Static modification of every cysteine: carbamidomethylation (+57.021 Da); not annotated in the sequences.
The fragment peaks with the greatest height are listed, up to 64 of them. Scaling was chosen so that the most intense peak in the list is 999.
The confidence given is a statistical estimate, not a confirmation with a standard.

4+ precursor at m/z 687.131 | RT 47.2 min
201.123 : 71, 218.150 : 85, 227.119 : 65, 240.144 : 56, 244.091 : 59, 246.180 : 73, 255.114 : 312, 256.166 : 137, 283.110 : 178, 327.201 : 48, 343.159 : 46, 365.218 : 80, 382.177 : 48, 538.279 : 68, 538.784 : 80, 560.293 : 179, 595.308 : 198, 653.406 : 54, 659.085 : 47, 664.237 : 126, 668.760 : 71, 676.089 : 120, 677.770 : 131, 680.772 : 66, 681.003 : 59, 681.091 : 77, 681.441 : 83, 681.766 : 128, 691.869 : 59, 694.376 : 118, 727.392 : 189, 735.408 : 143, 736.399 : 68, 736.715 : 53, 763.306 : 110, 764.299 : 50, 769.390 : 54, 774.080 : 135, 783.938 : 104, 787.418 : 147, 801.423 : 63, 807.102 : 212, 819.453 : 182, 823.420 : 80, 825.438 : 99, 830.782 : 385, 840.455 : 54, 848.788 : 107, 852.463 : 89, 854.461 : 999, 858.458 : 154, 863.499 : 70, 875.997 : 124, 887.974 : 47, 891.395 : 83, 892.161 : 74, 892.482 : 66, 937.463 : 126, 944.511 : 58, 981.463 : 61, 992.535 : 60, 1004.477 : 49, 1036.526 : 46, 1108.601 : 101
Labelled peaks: [(560.293, "y5"), (787.418, "y7"), (858.458, "y8"), (1108.601, "y10"), (774.080, "y20 3+"), (807.102, "y21 3+"), (830.782, "y22 3+"), (854.461, "y23 3+"), (892.161, "y24 3+"), (256.166, "b3"), (327.201, "b4"), (819.453, "b15 2+"), (875.997, "b16 2+")]
Putative IDs:
- ALAAVLEELRQTRADLHAVQGWAAR (prob. 99%)
Modifications: none; Molecular formula: C120H197N39O35; Calculated mass: 2744.4834 Da; Backbone bonds with an ion: 10 of 24; From protein: Pentraxin-related protein PTX3 (PTX3, P26022); Species: Homo sapiens; Observed mass: 2744.495 Da; Stretches of unproven order: L6-D15, V19-Q20, G21-R25

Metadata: This one is from Homo sapiens. Conditions of this sample: strain: primary adipose-derived stem cells; medium: StemPro E8 serum- and albumin-free medium; time: 24 h preconditioning; method: nanoUPLC C18 reversed phase, Q Exactive Plus, positive mode, label-free. The proteins underwent trypsin digestion. Fragmented by HCD.